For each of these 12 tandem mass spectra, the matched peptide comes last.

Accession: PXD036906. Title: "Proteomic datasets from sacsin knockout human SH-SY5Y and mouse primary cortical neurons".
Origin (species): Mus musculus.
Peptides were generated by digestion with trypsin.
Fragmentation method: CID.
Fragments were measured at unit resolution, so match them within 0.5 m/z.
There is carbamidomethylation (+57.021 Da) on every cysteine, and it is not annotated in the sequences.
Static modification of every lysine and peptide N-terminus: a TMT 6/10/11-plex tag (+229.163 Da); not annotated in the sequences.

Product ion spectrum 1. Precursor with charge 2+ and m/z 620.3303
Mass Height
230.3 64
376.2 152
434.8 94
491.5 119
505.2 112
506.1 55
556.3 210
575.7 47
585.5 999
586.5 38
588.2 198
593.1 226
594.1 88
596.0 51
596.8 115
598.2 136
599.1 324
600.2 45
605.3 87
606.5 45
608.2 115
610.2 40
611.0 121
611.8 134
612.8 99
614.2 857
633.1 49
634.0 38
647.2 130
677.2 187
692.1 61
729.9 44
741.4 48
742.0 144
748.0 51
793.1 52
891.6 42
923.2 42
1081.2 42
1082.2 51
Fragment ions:
647.2: y6
923.2: y8
593.1: b3
692.1: b4
793.1: b5
611.0: precursor-H2O++
594.1: b3 isotope
ID: SFEVTGSQR
Chance of being right: 0.90
PTMs: only the fixed ones; Chemical formula: C50[13C]4H87N14[15N]O18; Precursor error: +0.2 ppm; Protein's organism: Mus musculus; Measured neutral mass: 1238.646 Da

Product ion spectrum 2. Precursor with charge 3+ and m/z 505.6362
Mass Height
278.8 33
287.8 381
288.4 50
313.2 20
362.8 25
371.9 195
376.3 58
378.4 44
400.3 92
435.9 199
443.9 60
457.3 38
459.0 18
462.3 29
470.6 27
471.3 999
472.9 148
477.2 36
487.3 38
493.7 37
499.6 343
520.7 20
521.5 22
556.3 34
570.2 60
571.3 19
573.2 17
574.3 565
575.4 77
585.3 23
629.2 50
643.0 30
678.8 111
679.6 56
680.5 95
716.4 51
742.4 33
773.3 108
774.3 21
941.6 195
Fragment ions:
376.3: y1
477.2: y2
574.3: y3
287.8: y3++
742.4: y5
371.9: y5++
400.3: y6++
443.9: y7++
629.2: b4
716.4: b5
773.3: b6
435.9: b7++
941.6: b8
471.3: b8++
556.3: y3-H2O
462.3: b8-H2O++
499.6: precursor-H2O+++
575.4: y3 isotope
774.3: b6 isotope
ID: QASISGPAPTK
Chance of being right: 0.99
PTMs: only the fixed ones; Chemical formula: C61[13C]8H117N15[15N]2O20; Precursor error: -0.1 ppm; Protein's organism: Mus musculus; Measured neutral mass: 1513.887 Da

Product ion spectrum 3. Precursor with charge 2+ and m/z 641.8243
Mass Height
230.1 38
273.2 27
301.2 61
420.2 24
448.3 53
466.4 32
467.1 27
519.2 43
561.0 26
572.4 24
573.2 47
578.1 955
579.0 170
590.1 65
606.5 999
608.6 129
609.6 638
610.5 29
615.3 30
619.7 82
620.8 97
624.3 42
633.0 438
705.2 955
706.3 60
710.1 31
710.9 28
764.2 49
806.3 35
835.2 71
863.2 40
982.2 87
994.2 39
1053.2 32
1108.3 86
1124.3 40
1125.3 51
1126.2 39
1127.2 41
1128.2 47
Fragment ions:
578.1: y5
764.2: y7
982.2: y9
301.2: b1
448.3: b2
519.2: b3
590.1: b4
705.2: b5
806.3: b6
863.2: b7
994.2: b8
1108.3: b9
561.0: y5-NH3
572.4: b4-H2O
633.0: precursor-H2O++
579.0: y5 isotope
706.3: b5 isotope
ID: AFAADTGMNR
Chance of being right: 0.99
PTMs: only the fixed ones; Chemical formula: C51[13C]4H88N15[15N]O17S; Precursor error: +0.1 ppm; Protein's organism: Mus musculus; Measured neutral mass: 1281.634 Da

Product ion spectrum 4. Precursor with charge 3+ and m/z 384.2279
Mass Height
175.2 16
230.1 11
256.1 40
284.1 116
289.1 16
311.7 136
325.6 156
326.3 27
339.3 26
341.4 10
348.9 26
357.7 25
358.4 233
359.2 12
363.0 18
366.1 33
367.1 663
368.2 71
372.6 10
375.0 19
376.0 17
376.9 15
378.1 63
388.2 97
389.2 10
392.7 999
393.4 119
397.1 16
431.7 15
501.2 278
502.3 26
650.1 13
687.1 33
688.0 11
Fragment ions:
388.2: y3
501.2: y4
392.7: y6++
367.1: b1
325.6: b3++
339.3: a1
378.1: precursor-H2O+++
368.2: b1 isotope
389.2: y3 isotope
502.3: y4 isotope
ID: HPWIVNR
Chance of being right: 0.99
PTMs: only the fixed ones; Chemical formula: C51[13C]4H84N15[15N]O11; Precursor error: +0.8 ppm; Measured neutral mass: 1149.662 Da

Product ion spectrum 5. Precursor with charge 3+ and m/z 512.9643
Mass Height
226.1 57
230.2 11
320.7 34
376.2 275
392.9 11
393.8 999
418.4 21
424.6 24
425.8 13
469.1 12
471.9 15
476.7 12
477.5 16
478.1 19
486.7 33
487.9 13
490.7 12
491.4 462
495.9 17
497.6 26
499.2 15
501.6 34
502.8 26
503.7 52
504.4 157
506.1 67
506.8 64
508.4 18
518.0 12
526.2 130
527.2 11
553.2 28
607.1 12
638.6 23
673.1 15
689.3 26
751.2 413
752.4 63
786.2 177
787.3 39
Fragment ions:
376.2: y1
689.3: y4
786.2: y5
393.8: y5++
506.1: y7++
526.2: b3
751.2: b5
424.6: b6++
527.2: b3 isotope
752.4: b5 isotope
787.3: y5 isotope
ID: APQPQPPSEK
Chance of being right: 0.90
PTMs: only the fixed ones; Chemical formula: C63[13C]8H115N15[15N]2O20; Precursor error: -0.2 ppm; Measured neutral mass: 1535.871 Da

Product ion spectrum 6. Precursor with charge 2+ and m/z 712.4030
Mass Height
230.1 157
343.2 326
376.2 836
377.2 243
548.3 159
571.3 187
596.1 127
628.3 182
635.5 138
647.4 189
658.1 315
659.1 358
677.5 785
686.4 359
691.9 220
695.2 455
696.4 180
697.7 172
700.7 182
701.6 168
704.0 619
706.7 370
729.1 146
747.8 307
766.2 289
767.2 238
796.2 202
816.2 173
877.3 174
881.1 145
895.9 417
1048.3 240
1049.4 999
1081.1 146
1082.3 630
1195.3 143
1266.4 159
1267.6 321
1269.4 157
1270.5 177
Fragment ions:
376.2: y1
548.3: y3
695.2: y4
766.2: y5
343.2: b1
658.1: b3
729.1: b4
1048.3: b7
877.3: y6-H2O
377.2: y1 isotope
696.4: y4 isotope
ID: LWEAFGDK
Chance of being right: 0.99
PTMs: only the fixed ones; Chemical formula: C62[13C]8H104N12[15N]2O17; Precursor error: +0.1 ppm; Protein's organism: Mus musculus; Measured neutral mass: 1422.791 Da

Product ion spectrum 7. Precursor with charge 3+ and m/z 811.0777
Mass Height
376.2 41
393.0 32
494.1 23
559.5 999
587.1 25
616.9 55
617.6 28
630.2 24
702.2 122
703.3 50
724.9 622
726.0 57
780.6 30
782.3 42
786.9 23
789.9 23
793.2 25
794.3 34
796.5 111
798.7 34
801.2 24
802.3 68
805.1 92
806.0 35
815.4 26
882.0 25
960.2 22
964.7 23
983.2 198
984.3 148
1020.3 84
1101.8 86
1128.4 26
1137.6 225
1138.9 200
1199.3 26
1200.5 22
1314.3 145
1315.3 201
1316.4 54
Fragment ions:
376.2: y1
702.2: y4
801.2: y5
616.9: y8++
724.9: y10++
782.3: y11++
559.5: y12+++
1020.3: y16++
393.0: b1
494.1: b2
983.2: b7
1199.3: b9
1314.3: b10
964.7: b15++
587.1: y3-H2O
960.2: y15-H2O++
805.1: precursor-H2O+++
703.3: y4 isotope
984.3: b7 isotope
1200.5: b9 isotope
ID: YTSSSLDSEDCRVPTQK
Chance of being right: 0.99
PTMs: only the fixed ones; Chemical formula: C96[13C]8H169N25[15N]2O37S; Precursor error: +0.4 ppm; Protein's organism: Mus musculus; Measured neutral mass: 2430.211 Da

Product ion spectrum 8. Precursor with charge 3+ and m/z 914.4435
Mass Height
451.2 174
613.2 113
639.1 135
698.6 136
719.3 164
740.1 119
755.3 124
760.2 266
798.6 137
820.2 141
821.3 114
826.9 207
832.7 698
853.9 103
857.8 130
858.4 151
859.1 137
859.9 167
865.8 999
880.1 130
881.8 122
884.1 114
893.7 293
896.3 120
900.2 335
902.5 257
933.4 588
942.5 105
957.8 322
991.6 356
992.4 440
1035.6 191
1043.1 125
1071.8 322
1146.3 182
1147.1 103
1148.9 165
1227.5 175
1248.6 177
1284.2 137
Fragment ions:
451.2: y3
639.1: y5
740.1: y6
719.3: b5
820.2: b6
857.8: b13++
893.7: b14++
957.8: b15++
1146.3: b19++
1227.5: b20++
1284.2: b21++
992.4: b16-H2O++
1043.1: b17-H2O++
ID: FATGITPFEFENMAESTGMYLR
Chance of being right: 0.90
PTMs: only the fixed ones; Chemical formula: C121[13C]4H186N27[15N]O37S2; Precursor error: +0.3 ppm; Protein's organism: Mus musculus; Measured neutral mass: 2740.309 Da

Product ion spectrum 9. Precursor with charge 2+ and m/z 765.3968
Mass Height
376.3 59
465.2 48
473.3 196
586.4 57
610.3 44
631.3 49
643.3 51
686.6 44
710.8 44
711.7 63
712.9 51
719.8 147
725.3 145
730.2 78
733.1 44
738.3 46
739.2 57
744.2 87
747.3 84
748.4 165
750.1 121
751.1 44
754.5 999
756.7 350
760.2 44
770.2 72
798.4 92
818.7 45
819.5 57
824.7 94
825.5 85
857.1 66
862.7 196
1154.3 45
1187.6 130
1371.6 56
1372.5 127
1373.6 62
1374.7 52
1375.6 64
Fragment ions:
376.3: y1
610.3: y3
770.2: y4
1187.6: y7
631.3: b3
760.2: b4
756.7: precursor-H2O++
ID: LCQECSFK
Chance of being right: 0.90
PTMs: only the fixed ones; Chemical formula: C60[13C]8H110N14[15N]2O19S2; Precursor error: +0.4 ppm; Protein's organism: Mus musculus; Measured neutral mass: 1528.779 Da

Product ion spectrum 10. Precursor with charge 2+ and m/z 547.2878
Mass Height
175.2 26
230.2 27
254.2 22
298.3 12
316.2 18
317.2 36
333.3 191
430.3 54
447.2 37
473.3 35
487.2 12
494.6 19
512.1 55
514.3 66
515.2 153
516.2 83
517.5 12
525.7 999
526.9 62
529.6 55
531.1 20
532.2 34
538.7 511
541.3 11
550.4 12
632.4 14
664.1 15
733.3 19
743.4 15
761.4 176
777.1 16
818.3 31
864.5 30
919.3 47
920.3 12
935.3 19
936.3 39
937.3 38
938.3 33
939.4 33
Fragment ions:
175.2: y1
333.3: y3
317.2: b1
430.3: b2
632.4: b4
761.4: b5
818.3: b6
919.3: b7
532.2: y5-NH3
538.7: precursor-H2O++
920.3: b7 isotope
ID: SLDSEGTR
Chance of being right: 0.98
PTMs: only the fixed ones; Chemical formula: C41[13C]4H77N12[15N]O18; Precursor error: -0.3 ppm; Protein's organism: Mus musculus; Measured neutral mass: 1092.561 Da

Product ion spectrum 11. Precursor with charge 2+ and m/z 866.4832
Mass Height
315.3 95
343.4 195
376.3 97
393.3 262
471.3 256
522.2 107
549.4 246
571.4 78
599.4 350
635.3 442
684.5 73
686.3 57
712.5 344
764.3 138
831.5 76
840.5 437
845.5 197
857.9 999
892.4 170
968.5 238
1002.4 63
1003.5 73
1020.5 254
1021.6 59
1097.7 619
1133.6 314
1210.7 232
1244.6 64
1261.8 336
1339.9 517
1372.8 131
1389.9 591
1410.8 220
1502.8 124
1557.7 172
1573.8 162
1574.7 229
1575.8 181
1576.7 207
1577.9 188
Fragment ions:
393.3: y3
522.2: y4
635.3: y5
764.3: y6
892.4: y7
1020.5: y8
1133.6: y9
1261.8: y10
1389.9: y11
343.4: b1
471.3: b2
599.4: b3
712.5: b4
840.5: b5
968.5: b6
1097.7: b7
1210.7: b8
1339.9: b9
1410.8: b10
1557.7: b11
376.3: y3-NH3
1002.4: y8-H2O
1003.5: y8-NH3
1244.6: y10-NH3
1372.8: y11-NH3
686.3: y11-H2O++
315.3: a1
571.4: a3
684.5: a4
857.9: precursor-H2O++
1021.6: y8 isotope
ID: LQQLQQELEAFR
Chance of being right: 0.99
PTMs: only the fixed ones; Chemical formula: C74[13C]4H127N20[15N]O23; Precursor error: +0.0 ppm; Protein's organism: Mus musculus; Measured neutral mass: 1730.952 Da

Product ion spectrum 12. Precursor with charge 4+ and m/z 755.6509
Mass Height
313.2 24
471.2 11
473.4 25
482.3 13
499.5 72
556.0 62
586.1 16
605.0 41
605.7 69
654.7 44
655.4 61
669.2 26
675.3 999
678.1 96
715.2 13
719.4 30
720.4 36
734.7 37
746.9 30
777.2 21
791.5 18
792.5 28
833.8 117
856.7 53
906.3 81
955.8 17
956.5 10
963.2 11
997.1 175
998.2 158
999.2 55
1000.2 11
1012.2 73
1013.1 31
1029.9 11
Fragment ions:
997.1: y8
499.5: y8++
678.1: y9++
856.7: y12++
906.3: y13++
719.4: b11++
833.8: b13++
1012.2: b14++
675.3: b14+++
ID: TFDPTTAFVVEDLKPNTEYAFR
Chance of being right: 0.90
PTMs: only the fixed ones; Chemical formula: C134[13C]8H213N29[15N]2O41; Precursor error: +0.0 ppm; Protein's organism: Mus musculus; Measured neutral mass: 3018.574 Da